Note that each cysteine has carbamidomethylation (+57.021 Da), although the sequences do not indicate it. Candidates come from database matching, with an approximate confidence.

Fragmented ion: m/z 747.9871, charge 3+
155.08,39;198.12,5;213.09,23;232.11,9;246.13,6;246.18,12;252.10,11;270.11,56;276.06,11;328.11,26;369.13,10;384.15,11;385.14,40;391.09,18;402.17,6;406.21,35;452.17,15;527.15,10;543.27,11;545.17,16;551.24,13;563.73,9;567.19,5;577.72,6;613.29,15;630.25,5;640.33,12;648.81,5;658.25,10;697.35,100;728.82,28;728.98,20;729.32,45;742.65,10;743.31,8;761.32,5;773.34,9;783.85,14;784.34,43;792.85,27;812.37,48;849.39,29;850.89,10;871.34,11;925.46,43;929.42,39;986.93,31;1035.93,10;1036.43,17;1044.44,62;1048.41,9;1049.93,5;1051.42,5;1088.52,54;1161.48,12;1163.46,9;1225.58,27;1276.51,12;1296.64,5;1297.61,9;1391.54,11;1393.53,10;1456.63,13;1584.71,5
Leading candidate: GPDN[+0.9840]CIQCAHYIDGPHCVK
Chance of being right: 99%
Other candidates: none found
Theoretical neutral mass: 2240.9401 Da
Measured neutral mass: 2240.939 Da
Peak assignments: 246.18 [y2] | 406.21 [y3] | 543.27 [y4] | 640.33 [y5] | 697.35 [y6] | 812.37 [y7] | 925.46 [y8] | 1088.52 [y9] | 1225.58 [y10] | 613.29 [y10(2+)] | 1296.64 [y11] | 648.81 [y11(2+)] | 1456.63 [y12] | 728.82 [y12(2+)] | 1584.71 [y13] | 792.85 [y13(2+)] | 849.39 [y14(2+)] | 929.42 [y15(2+)] | 986.93 [y16(2+)] | 1044.44 [y17(2+)] | 728.98 [y18(3+)] | 155.08 [b2] | 270.11 [b3] | 385.14 [b4] | 545.17 [b5] | 658.25 [b6] | 577.72 [b10(2+)] | 1048.41 [b18(2+)] | 783.85 [y13-H2O(2+)] | 784.34 [y13-NH3(2+)] | 1035.93 [y17-NH3(2+)] | 252.10 [b3-H2O] | 527.15 [b5-H2O] | 630.25 [a6] | 213.09 [int. PD] | 276.06 [int. N[+0.9840]C] | 328.11 [int. PDN[+0.9840]] | 369.13 [int. CAH] | 391.09 [int. DN[+0.9840]C] | 452.17 [int. GPHC] | 729.32 [y12(2+) isotope] | 1036.43 [y17-NH3(2+) isotope]

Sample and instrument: Species sampled: Homo sapiens. Sample details: material: cells; genotype: EGFR T1041A; extract: EGFR immunoprecipitate; method: AP-MS, Q Exactive. The digesting enzyme was trypsin. Frag. method: HCD.